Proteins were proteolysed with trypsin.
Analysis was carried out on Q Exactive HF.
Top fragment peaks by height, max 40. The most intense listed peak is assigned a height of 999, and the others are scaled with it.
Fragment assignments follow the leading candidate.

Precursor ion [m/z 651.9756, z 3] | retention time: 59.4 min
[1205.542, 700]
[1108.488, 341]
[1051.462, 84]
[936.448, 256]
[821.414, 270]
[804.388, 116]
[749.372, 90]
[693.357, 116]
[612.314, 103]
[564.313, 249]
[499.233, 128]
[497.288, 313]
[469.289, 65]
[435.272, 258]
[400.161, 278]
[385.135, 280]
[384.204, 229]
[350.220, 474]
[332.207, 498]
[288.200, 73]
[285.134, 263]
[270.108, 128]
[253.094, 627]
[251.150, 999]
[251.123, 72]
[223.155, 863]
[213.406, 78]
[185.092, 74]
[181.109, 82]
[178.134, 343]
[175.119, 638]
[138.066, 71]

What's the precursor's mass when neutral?
Taking the proton mass 1.00728 off the m/z and then multiplying by 3 gives 1952.905 Da.

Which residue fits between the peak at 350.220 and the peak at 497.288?
That is a gap of 147.068, so it matches phenylalanine (F) (residue mass 147.068).

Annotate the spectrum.
175.12 -> y1 +R | 288.20 -> y2 +L | 435.27 -> y3 +F | 564.31 -> y4 +E | 693.36 -> y5 +E | 821.41 -> y6 +Q | 936.45 -> y7 +D | 1051.46 -> y8 +D | 1108.49 -> y9 +G | 1205.54 -> y10 +P | 251.15 -> b2 +HL | 350.22 -> b3 +V | 497.29 -> b4 +F | 749.37 -> b6 +HD | 804.39 -> y6-NH3 | 332.21 -> b3-H2O | 223.16 -> a2 | 469.29 -> a4 | 253.09 -> internal-HD | 270.11 -> internal-DPG | 285.13 -> internal-FH | 384.20 -> internal-VFH | 385.14 -> internal-DPGD | 400.16 -> internal-FHD | 499.23 -> internal-VFHD

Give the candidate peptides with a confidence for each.
HLVFHDPGDDQEEFLR, 98%

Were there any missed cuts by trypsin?
Count: 0.